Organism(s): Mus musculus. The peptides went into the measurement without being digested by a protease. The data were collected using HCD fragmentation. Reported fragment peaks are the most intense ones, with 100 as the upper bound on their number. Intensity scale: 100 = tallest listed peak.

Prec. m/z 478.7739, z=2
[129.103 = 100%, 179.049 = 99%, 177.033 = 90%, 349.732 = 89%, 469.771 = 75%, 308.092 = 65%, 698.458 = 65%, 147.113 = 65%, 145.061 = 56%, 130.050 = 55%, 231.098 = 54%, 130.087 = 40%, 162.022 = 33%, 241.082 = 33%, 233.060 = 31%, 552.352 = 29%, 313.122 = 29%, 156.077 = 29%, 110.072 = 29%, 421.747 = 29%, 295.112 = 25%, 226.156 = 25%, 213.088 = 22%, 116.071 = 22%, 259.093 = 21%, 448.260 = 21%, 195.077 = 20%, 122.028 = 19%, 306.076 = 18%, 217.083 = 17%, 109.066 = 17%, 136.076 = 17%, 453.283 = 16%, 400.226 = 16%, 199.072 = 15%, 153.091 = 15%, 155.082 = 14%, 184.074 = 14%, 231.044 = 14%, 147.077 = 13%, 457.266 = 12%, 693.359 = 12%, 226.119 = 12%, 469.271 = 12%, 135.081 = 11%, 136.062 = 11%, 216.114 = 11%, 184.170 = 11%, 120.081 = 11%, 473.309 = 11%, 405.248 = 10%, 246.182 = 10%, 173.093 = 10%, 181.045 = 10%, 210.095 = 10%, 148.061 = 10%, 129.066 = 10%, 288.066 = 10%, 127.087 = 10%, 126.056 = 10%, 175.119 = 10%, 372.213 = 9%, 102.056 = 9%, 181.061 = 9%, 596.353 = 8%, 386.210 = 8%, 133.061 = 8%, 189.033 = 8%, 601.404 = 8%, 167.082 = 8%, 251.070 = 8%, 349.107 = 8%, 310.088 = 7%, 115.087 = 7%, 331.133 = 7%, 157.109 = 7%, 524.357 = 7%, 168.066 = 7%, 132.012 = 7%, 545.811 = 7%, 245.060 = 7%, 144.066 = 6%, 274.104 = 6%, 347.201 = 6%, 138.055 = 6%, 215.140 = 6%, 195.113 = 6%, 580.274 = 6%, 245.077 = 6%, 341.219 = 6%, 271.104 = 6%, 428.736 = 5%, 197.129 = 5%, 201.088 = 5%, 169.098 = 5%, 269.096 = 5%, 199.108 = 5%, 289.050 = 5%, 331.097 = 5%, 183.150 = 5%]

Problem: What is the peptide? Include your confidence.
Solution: {"EEPKNLVK": "99%"}

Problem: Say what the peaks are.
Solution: {"147.11": "y1", "246.18": "y2", "473.31": "y4", "601.40": "y5", "698.46": "y6", "349.73": "y6^2", "259.09": "b2", "129.10": "y1-H2O", "130.09": "y1-NH3", "341.22": "y6-NH3^2", "405.25": "y7-H2O^2", "241.08": "b2-H2O", "580.27": "b5-H2O", "693.36": "b6-H2O", "102.06": "a1", "231.10": "a2", "469.77": "parent-H2O^2", "453.28": "PKNL internal", "552.35": "PKNLV internal"}

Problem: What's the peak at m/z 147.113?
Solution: The peak at m/z 147.113 comes from y1, that is, the last residue (K), charge 1+.

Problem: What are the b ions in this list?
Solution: b2.